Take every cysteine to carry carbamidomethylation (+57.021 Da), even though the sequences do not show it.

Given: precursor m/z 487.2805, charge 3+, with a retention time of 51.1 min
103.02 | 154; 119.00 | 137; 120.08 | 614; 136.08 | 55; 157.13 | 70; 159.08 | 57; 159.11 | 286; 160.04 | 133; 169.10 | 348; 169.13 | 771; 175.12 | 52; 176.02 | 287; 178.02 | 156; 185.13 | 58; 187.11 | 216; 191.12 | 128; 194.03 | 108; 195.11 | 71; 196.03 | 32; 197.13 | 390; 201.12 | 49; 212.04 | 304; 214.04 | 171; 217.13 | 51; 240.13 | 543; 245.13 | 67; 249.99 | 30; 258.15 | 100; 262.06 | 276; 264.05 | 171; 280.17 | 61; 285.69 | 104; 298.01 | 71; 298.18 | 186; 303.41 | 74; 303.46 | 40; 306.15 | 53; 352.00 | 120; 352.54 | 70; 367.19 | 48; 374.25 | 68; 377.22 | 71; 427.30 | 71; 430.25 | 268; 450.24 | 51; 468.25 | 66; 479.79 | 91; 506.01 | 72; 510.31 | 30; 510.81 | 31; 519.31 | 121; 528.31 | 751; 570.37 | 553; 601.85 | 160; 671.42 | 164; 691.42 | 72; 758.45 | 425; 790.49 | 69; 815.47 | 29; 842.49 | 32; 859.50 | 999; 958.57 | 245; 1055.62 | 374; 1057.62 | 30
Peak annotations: 175.12 y1 +R | 374.25 y3 +KA | 570.37 y5 +PV | 285.69 y5(2+) | 671.42 y6 +T | 758.45 y7 +S | 859.50 y8 +T | 430.25 y8(2+) | 958.57 y9 +V | 479.79 y9(2+) | 1055.62 y10 +P | 528.31 y10(2+) | 601.85 y11(2+) +F | 187.11 b2 +VS | 258.15 b3 +A | 519.31 y10-H2O(2+) | 169.10 b2-H2O | 240.13 b3-H2O | 159.11 a2 | 159.08 int. SA | 169.13 int. PV-CO | 197.13 int. PV | 201.12 int. VT | 217.13 int. FP-CO | 245.13 int. FP | 280.17 int. PVT-H2O | 298.18 int. PVT | 306.15 int. SAF | 120.08 imm(F)
Call: VSAFPVTSTPVKAR (confidence 0.99)
Chemical formula: C66H110N18O19 | Theoretical neutral mass: 1458.8195 Da | Cleavages seen: 10 of 13 | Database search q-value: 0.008 | Peptide ends: one end was not made by the enzyme

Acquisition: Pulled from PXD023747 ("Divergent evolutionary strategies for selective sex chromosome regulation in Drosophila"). Sample: Drosophila virilis. Sample details: treatment: FLAG pull-down of MSL2vir-FLAG; extract: anti-FLAG affinity purification, on-bead tryptic digest. Proteins were proteolysed with trypsin. For these measurements the instrument was Q Exactive HF and fragmentation was done by HCD.